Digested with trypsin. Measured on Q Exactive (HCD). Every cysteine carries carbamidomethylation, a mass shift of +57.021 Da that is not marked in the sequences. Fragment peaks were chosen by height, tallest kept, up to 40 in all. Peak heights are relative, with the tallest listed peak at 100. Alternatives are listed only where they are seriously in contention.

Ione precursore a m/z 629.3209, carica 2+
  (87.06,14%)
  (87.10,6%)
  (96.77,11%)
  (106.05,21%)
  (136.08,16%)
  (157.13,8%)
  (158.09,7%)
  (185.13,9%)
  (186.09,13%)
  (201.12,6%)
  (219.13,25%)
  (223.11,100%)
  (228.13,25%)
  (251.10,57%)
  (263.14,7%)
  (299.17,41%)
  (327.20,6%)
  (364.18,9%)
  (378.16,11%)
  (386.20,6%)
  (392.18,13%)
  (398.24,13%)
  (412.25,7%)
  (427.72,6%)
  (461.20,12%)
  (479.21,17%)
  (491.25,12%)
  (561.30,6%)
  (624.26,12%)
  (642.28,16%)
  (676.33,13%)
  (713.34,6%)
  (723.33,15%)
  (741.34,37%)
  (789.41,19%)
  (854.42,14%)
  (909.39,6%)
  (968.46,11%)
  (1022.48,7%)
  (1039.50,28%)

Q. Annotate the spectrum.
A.
* 106.05 = y1 +S
* 219.13 = y2 +L
* 251.10 = b2 +SY
* 364.18 = b3 +L
* 479.21 = b4 +D
* 642.28 = b5 +Y
* 741.34 = b6 +V
* 854.42 = b7 +I
* 968.46 = b8 +N
* 1039.50 = b9 +A
* 201.12 = y2-H2O
* 386.20 = y4-H2O
* 461.20 = b4-H2O
* 624.26 = b5-H2O
* 723.33 = b6-H2O
* 1022.48 = b9-NH3
* 223.11 = a2
* 713.34 = a6
* 157.13 = AL-CO internal
* 158.09 = NA-CO internal
* 185.13 = AL internal
* 186.09 = NA internal
* 228.13 = IN internal
* 263.14 = YV internal
* 299.17 = INA internal
* 327.20 = VIN internal
* 378.16 = DYV internal
* 392.18 = YLD internal
* 398.24 = VINA internal
* 412.25 = INAL internal
* 491.25 = LDYV internal
* 87.06 = imm(N)
* 136.08 = imm(Y)

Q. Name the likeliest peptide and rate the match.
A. SYLDYVINALS
Reliability: 99%
Other candidates: none in contention

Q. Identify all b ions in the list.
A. b2, b3, b4, b5, b6, b7, b8 and b9.